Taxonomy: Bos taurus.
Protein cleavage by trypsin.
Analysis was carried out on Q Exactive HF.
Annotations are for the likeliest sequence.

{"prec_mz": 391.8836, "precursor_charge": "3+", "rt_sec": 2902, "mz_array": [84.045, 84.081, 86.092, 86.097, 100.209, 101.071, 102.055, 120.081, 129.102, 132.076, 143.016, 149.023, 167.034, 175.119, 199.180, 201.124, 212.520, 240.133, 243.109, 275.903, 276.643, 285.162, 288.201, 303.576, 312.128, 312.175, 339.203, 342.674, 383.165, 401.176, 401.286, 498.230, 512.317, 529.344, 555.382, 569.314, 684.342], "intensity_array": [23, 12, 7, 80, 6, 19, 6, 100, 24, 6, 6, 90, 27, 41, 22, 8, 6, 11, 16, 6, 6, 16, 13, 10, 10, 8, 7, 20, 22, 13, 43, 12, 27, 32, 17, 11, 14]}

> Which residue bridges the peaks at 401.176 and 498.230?
The two peaks differ by 97.054; this matches proline (P), residue mass 97.053.

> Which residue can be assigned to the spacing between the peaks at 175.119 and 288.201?
Gap of 113.082 observed, consistent with residue mass 113.084 for leucine or isoleucine (L/I).

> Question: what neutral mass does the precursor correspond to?
From (m/z − 1.00728) × 3 we get 1172.629 Da.

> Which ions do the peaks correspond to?
| m/z | ion |
|---|---|
| 175.119 | y1+ |
| 288.201 | y2+ |
| 401.286 | y3+ |
| 529.344 | y4+ |
| 243.109 | b2+ |
| 401.176 | b4+ |
| 498.230 | b5+ |
| 512.317 | y4-NH3+ |
| 312.128 | b3-H2O+ |
| 383.165 | b4-H2O+ |
| 84.045 | Imm-Q-NH3 |
| 86.097 | Imm-L/I |
| 101.071 | Imm-Q |
| 120.081 | Imm-F |

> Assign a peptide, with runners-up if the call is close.
NQSAPFQIIR (confidence 0.99)

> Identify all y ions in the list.
y1, y2, y3 and y4.

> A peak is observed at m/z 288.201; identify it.
It is y2+ at m/z 288.201: the last 2 residues (IR), charge 1+.